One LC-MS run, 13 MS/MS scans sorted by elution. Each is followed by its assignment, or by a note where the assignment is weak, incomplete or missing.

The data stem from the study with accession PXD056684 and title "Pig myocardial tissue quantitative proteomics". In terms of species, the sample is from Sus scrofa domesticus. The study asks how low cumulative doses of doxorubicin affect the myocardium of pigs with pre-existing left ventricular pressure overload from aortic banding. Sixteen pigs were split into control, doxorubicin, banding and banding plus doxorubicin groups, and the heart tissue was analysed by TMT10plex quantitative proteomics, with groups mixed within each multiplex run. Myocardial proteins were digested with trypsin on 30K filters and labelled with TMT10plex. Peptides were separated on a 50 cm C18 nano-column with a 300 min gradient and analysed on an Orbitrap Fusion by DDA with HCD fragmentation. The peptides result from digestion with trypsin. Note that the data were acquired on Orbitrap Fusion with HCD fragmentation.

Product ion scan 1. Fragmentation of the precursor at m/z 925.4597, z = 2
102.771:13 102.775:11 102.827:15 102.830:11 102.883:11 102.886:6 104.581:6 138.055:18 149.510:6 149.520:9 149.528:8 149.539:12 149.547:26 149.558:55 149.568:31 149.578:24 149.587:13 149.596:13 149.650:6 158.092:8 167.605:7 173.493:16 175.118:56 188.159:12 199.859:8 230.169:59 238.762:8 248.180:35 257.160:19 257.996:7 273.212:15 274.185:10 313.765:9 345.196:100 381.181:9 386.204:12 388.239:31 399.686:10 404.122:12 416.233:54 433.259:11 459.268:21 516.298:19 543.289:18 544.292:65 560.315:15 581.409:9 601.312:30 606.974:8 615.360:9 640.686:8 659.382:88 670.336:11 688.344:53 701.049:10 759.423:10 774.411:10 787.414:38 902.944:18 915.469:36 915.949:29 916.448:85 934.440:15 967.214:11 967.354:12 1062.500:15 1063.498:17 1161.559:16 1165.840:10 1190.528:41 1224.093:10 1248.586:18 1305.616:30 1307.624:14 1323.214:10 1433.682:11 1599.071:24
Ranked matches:
1) [TMT6plex]-DAQGSVQC[Carbamidomethyl]DVTGQVR selected as M+1, almost certain
Mods: a TMT 6/10/11-plex tag on the N-terminus and carbamidomethylation on C8
Cleavages seen: 13 of 14
Ion assignments:
ion	m/z
b1	345.196
y6	659.382
p-NH3++	916.448
b3	544.292
tag ion	230.169
y1	175.118
b2	416.233
b5	688.344
b9	1190.528
b6	787.414
b7	915.469
a2	388.239
y12	1305.616
b4	601.312
p-H2O++	915.949
y4	459.268
a3	516.298
y2-NH3	257.160
y5-NH3	543.289
y11	1248.586
y9 M+1	1063.498
y10	1161.559
y5	560.315
y8	934.440
y9	1062.500
internal-QC[Carbamidomethyl]D	404.122
internal-VTGQ	386.204
y13	1433.682
b5-H2O	670.336
y7	774.411
a6	759.423
y2	274.185
y1-NH3	158.092

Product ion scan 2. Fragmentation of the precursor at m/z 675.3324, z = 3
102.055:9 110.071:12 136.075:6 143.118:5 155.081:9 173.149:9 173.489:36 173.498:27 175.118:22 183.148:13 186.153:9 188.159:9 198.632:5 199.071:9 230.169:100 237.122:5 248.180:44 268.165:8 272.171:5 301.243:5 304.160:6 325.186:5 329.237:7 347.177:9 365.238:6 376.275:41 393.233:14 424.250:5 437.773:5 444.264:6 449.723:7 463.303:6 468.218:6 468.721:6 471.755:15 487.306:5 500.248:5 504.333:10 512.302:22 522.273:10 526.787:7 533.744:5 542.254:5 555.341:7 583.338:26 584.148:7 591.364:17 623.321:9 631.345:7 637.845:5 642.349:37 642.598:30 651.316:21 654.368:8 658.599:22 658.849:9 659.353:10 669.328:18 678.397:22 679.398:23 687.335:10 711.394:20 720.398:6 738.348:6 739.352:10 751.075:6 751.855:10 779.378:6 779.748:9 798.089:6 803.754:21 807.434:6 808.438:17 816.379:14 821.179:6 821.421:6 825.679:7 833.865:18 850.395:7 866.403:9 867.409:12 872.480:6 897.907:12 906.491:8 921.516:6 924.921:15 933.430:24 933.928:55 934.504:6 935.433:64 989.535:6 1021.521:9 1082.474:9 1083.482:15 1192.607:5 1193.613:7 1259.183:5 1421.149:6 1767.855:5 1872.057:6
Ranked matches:
1) [TMT6plex]-YEESQSELESSQK[TMT6plex] with a sodium ion in place of a proton (+21.982 Da) (unlocalised), highly likely
Ion assignments:
ion	m/z
tag ion	230.169
b6-H2O	935.433
y1	376.275
y4	678.397
b3	651.316
p-H2O+++	669.328
y3	591.364
y6++	471.755
y12++	816.379
b1	393.233
b2	522.273
y10++	687.335
y11++	751.855
y2	504.333
b7	1082.474
b5	866.403
immonium E	102.055
a3	623.321
a1	365.238
b4	738.348
immonium Y	136.075
y2-NH3	487.306

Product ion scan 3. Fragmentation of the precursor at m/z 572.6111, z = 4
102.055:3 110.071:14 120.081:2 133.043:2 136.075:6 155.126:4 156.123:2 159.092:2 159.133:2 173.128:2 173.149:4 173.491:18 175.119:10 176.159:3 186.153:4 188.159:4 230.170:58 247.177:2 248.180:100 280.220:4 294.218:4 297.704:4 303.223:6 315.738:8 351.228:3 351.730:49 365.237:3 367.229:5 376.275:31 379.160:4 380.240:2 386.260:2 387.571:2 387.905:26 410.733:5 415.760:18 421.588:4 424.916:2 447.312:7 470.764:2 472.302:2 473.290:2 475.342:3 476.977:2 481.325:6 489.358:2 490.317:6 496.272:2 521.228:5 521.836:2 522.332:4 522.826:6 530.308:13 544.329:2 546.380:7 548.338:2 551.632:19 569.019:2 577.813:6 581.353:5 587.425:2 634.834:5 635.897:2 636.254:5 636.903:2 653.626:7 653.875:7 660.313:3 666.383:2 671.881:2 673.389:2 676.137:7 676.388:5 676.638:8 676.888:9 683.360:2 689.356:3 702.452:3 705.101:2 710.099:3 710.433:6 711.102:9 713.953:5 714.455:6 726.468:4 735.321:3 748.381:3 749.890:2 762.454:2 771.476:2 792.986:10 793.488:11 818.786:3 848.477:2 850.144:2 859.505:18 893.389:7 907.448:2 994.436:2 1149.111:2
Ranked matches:
1) [TMT6plex]-K[TMT6plex]DGTPLK[TMT6plex]PSEGIK[TMT6plex] selected as M+1, almost certain
Mods: a TMT 6/10/11-plex tag on the N-terminus, a TMT 6/10/11-plex tag on K1, a TMT 6/10/11-plex tag on K7 and a TMT 6/10/11-plex tag on K13
Cleavages seen: 9 of 12
Ion assignments:
ion	m/z
tag ion	230.170
b2++	351.730
y1	376.275
y6	859.505
y11++ M+1	793.488
y11++	792.986
y3	546.380
b7++	714.455
y9++	713.953
b1++	294.218
immonium E	102.055
b2	702.452
y5	762.454
y2	489.358
b1	587.425
b3++	380.240

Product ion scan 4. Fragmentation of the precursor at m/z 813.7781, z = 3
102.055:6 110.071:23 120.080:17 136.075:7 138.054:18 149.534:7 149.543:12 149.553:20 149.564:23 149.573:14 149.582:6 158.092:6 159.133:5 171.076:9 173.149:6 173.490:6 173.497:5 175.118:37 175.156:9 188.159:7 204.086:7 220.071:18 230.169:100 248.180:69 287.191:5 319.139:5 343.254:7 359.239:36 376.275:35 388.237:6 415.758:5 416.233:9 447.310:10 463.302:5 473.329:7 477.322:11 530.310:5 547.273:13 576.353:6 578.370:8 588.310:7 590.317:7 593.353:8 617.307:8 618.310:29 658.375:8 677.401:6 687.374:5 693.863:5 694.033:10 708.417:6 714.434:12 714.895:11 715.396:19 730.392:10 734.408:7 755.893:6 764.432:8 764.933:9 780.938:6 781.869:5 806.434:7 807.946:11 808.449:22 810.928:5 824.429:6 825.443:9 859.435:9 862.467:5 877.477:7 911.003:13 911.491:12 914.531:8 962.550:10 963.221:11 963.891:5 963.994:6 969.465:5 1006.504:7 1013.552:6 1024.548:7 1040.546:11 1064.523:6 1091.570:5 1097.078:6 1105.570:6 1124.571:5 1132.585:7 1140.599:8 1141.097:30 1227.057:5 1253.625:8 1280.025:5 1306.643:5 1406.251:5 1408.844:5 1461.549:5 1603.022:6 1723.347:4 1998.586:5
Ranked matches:
1) [TMT6plex]-GEMAPLK[TMT6plex]ENVSHVNDLAR selected as M+1, almost certain
Mods: a TMT 6/10/11-plex tag on the N-terminus and a TMT 6/10/11-plex tag on K7
Cleavages seen: 14 of 17
Ion assignments:
ion	m/z
tag ion	230.169
y1	175.118
y3	359.239
b4	618.310
immonium H	110.071
b11++ M+1	808.449
b9++ M+1	715.396
b3	547.273
y14++	911.003
internal-LK[TMT6plex]EN	714.434
b11++	807.946
b9++	714.895
b15++	1040.546
b2	416.233
b10++ M+1	764.933
b7++	593.353
b10++	764.432
y11	1253.625
y5	588.310
a4	590.317
y7-H2O	806.434
y1-NH3	158.092
y7	824.429
immonium E	102.055
a2	388.237
b16++	1097.078
b1	287.191
y6	687.374
y10	1124.571

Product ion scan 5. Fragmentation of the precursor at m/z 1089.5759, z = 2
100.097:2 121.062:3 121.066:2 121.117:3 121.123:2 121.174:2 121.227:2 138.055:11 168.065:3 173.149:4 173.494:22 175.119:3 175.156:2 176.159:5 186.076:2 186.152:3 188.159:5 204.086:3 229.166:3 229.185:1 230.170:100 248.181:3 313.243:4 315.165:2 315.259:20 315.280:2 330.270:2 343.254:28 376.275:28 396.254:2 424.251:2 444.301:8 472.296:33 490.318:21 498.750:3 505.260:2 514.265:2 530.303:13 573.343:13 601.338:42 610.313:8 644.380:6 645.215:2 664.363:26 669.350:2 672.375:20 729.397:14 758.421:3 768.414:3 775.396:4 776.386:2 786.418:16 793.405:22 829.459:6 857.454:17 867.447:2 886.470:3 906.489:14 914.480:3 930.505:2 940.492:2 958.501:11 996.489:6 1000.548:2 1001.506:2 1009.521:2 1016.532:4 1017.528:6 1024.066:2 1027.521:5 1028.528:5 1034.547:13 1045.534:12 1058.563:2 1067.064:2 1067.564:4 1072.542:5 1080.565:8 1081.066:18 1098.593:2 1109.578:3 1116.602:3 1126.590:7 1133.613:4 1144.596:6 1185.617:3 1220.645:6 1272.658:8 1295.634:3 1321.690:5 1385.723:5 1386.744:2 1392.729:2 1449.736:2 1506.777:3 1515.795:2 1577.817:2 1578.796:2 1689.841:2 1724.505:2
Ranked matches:
1) [TMT6plex]-LEEAGGASSVQIE[Carbamidomethyl]MNK[TMT6plex], less likely
2) [TMT6plex]-LEEAGGASSVQIEM[Carbamidomethyl]NK[TMT6plex], less likely
The fragments leave the site open.
Ion assignments (top candidate):
ion	m/z
tag ion	230.170
b3	601.338
b2	472.296
y1	376.275
b1	343.254
y2	490.318
a1	315.259
b4	672.375
p-NH3++	1081.066
b7	857.454
b6	786.418
b5	729.397
a3	573.343
p-H2O++	1080.565
a2	444.301
a7	829.459
a4	644.380
y9	1321.690
a6	758.421
y12	1506.777
b6-H2O	768.414
y10	1392.729
internal-SVQ	315.165
y13	1577.817
y14-NH3	1689.841

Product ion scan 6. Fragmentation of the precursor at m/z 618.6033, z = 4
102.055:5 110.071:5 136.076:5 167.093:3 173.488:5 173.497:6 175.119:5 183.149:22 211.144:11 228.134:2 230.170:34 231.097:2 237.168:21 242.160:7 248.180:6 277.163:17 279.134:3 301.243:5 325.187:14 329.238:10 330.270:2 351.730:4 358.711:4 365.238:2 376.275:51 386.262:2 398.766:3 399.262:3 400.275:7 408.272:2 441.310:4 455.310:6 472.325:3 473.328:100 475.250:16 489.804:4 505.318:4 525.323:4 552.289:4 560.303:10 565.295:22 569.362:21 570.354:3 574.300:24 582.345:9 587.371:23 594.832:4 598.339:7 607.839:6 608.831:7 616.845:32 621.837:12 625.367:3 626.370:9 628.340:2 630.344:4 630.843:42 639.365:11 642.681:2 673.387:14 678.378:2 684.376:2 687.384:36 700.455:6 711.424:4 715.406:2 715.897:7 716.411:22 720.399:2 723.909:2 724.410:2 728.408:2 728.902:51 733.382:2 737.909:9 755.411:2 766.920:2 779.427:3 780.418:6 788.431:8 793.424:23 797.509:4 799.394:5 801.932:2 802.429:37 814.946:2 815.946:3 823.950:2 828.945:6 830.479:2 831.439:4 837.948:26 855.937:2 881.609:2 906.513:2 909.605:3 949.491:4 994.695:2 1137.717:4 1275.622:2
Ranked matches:
1) [TMT6plex]-VAPEEH[Carbamidomethyl]PTLLTEAPLNPK[TMT6plex], more likely than not
Ion assignments:
ion	m/z
y2	473.328
y1	376.275
b11-H2O++	728.902
b9++	630.843
b12++	802.429
b10++	687.384
tag ion	230.170
b13++	837.948
b8++	574.300
b12-H2O++	793.424
y3	587.371
internal-PL-CO	183.149
b8-H2O++	565.295
y3-H2O	569.362
y2++	237.168
b6++	475.250
internal-PLN	325.187
b9-H2O++	621.837
internal-PL	211.144
b1	329.238
b11++	737.909
b4	626.370
b2	400.275
y4	700.455
b13-H2O++	828.945
immonium E	102.055
a1	301.243
immonium H	110.071
b6	949.491
y5	797.509
y5++	399.262
b5	755.411
internal-TE	231.097
b10-H2O++	678.378
internal-LN	228.134

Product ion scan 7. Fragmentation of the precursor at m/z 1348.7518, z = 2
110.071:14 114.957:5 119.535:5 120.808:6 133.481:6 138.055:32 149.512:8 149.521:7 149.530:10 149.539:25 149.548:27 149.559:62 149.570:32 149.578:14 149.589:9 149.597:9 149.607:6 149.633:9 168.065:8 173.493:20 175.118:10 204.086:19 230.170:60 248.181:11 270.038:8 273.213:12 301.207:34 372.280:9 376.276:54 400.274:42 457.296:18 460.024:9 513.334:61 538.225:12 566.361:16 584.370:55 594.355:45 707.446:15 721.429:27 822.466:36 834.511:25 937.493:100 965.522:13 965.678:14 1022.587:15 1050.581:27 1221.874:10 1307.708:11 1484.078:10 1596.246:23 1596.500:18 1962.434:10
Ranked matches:
1) [TMT6plex]-AVGHLDDLPGALSALSDLHAHK[TMT6plex] selected as M+1, almost certain
Mods: a TMT 6/10/11-plex tag on the N-terminus and a TMT 6/10/11-plex tag on K22
Cleavages seen: 13 of 21
Ion assignments:
ion	m/z
b7	937.493
y2	513.334
tag ion	230.170
y3	584.370
y1	376.276
b4	594.355
b2	400.274
b6	822.466
b1	301.207
b8	1050.581
y4	721.429
y5	834.511
b3	457.296
y3-H2O	566.361
b5	707.446
a8	1022.587
immonium H	110.071
a1	273.213
a2	372.280

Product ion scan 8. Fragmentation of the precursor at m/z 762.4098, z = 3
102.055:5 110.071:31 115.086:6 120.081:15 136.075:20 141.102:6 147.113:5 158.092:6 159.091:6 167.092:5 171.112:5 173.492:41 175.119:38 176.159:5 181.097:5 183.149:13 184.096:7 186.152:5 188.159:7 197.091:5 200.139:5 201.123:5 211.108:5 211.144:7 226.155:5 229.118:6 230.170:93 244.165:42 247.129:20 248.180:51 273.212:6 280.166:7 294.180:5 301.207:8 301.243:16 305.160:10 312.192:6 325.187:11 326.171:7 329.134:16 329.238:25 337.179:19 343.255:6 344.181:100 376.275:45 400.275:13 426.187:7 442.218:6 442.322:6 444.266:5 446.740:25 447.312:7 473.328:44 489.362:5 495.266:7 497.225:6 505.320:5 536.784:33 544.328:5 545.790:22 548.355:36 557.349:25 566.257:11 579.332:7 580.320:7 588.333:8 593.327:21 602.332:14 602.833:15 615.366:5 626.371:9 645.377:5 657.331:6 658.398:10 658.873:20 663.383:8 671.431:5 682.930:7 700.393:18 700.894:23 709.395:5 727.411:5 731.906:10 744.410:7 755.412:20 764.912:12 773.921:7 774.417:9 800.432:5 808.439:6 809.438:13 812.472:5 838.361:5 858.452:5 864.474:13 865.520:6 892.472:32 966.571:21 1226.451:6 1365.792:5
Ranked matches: no peptide assigned

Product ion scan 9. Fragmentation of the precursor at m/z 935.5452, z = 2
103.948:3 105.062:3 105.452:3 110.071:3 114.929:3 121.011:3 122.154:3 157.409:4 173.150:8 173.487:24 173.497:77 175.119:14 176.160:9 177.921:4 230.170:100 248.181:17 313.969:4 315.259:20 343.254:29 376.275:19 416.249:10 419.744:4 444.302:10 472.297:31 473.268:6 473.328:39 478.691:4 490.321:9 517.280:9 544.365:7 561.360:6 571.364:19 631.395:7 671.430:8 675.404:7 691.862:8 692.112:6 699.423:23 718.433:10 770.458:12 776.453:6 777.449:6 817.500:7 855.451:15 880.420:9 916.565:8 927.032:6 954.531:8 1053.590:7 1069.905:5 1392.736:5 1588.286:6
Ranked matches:
1) [TMT6plex]-WGPGVEVVVSSAPK[TMT6plex], almost certain
Mods: a TMT 6/10/11-plex tag on the N-terminus and a TMT 6/10/11-plex tag on K14
Cleavages seen: 10 of 13
Cleavage: one end was not made by the enzyme
Ion assignments:
ion	m/z
tag ion	230.170
y2	473.328
y12++	699.423
y1	376.275
b6	855.451
b1	416.249
y5	718.433
b7	954.531
y7	916.565
y4	631.395
y6	817.500
b8	1053.590
y3	544.365
p-NH3++	927.032
b2	473.268

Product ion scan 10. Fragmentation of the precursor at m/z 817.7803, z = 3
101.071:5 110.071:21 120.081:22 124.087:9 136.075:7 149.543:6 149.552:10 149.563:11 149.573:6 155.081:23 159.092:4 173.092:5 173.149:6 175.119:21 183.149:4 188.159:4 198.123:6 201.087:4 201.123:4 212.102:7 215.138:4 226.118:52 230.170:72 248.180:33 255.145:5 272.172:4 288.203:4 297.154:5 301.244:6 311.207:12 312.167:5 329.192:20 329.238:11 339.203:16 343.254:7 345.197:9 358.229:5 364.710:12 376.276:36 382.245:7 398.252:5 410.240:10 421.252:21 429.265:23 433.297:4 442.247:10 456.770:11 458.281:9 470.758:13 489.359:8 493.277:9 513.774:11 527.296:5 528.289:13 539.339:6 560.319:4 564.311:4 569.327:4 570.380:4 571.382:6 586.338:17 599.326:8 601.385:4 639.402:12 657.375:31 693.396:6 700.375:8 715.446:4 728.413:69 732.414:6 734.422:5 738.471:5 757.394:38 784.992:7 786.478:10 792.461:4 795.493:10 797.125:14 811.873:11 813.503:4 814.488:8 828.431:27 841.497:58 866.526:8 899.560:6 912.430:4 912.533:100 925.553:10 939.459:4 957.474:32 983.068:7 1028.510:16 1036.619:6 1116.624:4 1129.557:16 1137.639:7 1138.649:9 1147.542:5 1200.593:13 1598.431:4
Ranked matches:
1) [TMT6plex]-DLQAALAPGALATAEAGTAAQGPR selected as M+1, almost certain
Mods: a TMT 6/10/11-plex tag on the N-terminus
Cleavages seen: 20 of 23
Ion assignments:
ion	m/z
b7	912.533
tag ion	230.170
b5	728.413
b6	841.497
internal-APG	226.118
y8	757.394
y10	957.474
b4	657.375
y9	828.431
internal-PG	155.081
y1	175.119
y3	329.192
b3	586.338
y12	1129.557
internal-LAPG	339.203
y11	1028.510
y13	1200.593
y5	528.289
internal-PGALA	410.240
b10 M+1	1138.649
b1	345.197
b2	458.281
y7	700.375
y6	599.326
b10	1137.639
immonium Q	101.071
y3-NH3	312.167
internal-AT	173.092
y2-NH3	255.145
internal-APGA	297.154
internal-AE	201.087
y2	272.172
y10-H2O	939.459
a6	813.503

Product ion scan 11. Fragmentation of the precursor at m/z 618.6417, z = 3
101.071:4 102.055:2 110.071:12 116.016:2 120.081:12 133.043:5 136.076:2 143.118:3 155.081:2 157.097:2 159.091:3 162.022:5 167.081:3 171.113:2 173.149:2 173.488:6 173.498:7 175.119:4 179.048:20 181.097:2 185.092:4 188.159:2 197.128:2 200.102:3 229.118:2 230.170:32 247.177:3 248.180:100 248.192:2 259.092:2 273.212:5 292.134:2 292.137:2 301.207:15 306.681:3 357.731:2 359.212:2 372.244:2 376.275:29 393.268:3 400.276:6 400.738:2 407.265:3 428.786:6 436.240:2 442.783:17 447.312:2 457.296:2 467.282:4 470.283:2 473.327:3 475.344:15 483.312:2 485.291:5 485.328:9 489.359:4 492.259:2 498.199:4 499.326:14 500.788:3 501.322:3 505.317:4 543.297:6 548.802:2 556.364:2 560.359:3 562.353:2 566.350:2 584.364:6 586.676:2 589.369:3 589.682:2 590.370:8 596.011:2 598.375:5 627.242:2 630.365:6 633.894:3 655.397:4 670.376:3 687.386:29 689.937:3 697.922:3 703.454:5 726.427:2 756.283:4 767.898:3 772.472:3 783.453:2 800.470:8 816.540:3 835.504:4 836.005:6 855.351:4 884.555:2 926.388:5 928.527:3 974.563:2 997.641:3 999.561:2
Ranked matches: unidentified

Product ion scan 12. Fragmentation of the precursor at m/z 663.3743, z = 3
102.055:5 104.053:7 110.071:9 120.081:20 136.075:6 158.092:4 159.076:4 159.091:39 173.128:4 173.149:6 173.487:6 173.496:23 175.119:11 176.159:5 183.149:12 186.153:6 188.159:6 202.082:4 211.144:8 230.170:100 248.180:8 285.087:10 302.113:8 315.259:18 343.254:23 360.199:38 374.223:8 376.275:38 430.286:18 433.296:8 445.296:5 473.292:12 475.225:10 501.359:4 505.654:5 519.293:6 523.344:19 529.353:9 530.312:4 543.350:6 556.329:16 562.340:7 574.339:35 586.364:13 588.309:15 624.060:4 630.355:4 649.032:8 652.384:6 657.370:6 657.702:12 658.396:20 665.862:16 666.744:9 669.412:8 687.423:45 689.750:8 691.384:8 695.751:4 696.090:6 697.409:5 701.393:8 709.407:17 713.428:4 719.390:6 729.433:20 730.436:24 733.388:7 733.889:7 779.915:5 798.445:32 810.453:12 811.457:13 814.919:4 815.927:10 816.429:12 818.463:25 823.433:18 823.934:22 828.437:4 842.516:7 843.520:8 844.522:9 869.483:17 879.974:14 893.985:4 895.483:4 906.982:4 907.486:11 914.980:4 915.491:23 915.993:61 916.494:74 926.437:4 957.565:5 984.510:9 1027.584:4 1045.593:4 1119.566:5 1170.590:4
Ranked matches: none found

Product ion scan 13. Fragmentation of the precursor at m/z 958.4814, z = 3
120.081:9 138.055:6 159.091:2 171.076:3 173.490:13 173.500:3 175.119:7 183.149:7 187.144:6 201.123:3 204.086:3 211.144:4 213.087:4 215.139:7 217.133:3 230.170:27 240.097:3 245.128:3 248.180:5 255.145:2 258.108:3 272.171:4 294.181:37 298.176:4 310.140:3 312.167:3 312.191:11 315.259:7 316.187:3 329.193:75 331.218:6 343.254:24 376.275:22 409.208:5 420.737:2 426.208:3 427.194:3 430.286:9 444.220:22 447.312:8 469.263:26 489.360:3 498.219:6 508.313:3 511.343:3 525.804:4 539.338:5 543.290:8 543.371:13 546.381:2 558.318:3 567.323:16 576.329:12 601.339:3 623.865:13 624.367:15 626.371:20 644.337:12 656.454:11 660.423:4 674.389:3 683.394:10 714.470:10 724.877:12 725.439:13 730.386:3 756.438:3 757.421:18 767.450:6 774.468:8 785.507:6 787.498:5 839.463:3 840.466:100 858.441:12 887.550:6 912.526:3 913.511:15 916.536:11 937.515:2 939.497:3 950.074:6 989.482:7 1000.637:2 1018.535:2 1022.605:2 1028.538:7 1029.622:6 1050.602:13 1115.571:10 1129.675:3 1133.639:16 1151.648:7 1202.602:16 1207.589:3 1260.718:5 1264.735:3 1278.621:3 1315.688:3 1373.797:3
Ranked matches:
1) [TMT6plex]-EEIEQMFAAFPPDVTGN[Deamidated]LDYK[TMT6plex], highly likely
Mods: a TMT 6/10/11-plex tag on the N-terminus, deamidation on N17 and a TMT 6/10/11-plex tag on K21
Cleavages seen: 11 of 20
Ion assignments:
ion	m/z
tag ion	230.170
y1	376.275
b5	858.441
y11++	724.877
immonium F	120.081
b6	989.482
y4	767.450
a1	331.218
y2	539.338
b3	601.339
y6	939.497
b4	730.386
b9	1278.621
b8	1207.589